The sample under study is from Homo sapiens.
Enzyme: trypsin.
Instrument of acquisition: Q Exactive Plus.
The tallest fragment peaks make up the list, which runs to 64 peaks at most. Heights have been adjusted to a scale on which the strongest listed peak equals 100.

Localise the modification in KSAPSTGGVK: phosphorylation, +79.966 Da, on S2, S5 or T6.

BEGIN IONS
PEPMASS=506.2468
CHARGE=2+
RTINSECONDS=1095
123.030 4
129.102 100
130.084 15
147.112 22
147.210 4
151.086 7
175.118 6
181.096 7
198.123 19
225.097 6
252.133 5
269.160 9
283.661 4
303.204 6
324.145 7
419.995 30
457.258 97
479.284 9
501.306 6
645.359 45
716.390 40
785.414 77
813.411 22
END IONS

y7 at 645.359 and y8 at 716.390 can be explained by S2 but not by S5. Judged by y7 at 645.359 and y8 at 716.390, the fit is to S2 and not to T6. The answer is S2, corresponding to KS(+79.97)APSTGGVK.

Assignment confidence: almost certain
Peak identities:
129.10	y1-H2O
147.11	y1
198.12	b2-H3PO4
269.16	b3-H3PO4
303.20	y3
457.26	precursor-H3PO4 2+
645.36	y7
716.39	y8
785.41	y9-H3PO4